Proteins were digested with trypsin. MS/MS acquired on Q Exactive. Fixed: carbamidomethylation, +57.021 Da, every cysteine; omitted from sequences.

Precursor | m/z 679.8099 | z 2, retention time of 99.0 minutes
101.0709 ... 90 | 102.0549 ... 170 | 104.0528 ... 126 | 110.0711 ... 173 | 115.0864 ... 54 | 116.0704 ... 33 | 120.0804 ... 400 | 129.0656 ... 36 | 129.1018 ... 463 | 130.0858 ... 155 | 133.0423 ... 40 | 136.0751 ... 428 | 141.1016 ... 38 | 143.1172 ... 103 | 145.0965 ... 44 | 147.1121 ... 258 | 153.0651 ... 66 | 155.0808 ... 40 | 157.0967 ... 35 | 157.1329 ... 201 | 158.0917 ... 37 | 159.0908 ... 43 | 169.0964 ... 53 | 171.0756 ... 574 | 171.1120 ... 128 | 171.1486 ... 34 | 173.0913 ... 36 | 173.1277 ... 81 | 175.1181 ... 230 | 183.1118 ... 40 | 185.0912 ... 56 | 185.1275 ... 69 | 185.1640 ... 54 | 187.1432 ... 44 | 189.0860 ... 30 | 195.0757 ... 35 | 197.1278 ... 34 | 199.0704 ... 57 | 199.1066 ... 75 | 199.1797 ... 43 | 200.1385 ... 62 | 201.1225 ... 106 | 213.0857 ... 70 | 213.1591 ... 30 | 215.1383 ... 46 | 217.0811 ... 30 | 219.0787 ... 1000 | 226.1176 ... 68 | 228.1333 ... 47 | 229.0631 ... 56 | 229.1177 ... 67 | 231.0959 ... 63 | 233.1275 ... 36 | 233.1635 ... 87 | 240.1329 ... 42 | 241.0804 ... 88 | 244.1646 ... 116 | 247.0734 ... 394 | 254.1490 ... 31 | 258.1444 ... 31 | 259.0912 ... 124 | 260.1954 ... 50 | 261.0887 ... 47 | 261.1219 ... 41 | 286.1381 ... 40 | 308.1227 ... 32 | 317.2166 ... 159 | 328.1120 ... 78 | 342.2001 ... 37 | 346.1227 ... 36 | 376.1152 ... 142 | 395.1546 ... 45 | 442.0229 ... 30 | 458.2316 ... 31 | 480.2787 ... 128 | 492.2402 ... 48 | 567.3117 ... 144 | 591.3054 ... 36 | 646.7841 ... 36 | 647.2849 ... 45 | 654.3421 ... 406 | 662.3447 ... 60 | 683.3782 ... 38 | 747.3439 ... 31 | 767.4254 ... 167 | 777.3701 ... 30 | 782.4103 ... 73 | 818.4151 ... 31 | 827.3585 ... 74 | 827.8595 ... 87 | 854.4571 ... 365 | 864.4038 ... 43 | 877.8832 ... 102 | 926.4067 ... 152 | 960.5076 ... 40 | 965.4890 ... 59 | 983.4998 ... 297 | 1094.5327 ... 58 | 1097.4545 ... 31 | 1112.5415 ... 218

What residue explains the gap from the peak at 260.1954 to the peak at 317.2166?
The two peaks differ by 57.0212; this matches glycine (G), residue mass 57.0215.

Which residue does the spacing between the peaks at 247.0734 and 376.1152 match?
The residue mass of glutamate (E) is 129.0426, which matches the gap of 129.0418.

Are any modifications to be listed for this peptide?
Negative.

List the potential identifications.
1. DMEESLSSYGLK [confident, 99%]

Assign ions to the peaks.
102.0549 (immonium E), 104.0528 (immonium M), 129.1018 (y1-18), 130.0858 (y1-17), 136.0751 (immonium Y), 143.1172 (GL-28 internal), 147.1121 (y1), 171.1120 (GL internal), 173.1277 (SL-28 internal), 183.1118 (SL-18 internal), 189.0860 (ES-28 internal), 199.0704 (ES-18 internal), 201.1225 (SL internal), 217.0811 (ES internal), 219.0787 (a2), 229.0631 (b2-18), 231.0959 (EE-28 internal), 241.0804 (EE-18 internal), 247.0734 (b2), 259.0912 (EE internal), 260.1954 (y2), 261.0887 (ME internal), 308.1227 (SYG internal), 317.2166 (y3), 328.1120 (EES-18 internal), 346.1227 (EES internal), 376.1152 (b3), 395.1546 (SSYG internal), 480.2787 (y4), 567.3117 (y5), 654.3421 (y6), 767.4254 (y7), 854.4571 (y8), 965.4890 (y9-18), 983.4998 (y9), 1094.5327 (y10-18), 1112.5415 (y10)

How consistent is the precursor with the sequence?
Theory gives m/z 679.8109; the error is then -1.4 ppm.

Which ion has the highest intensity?
The m/z 219.0787 peak is a2, meaning the first 2 residues (DM), charge 1+, minus CO.

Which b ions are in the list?
b2 and b3.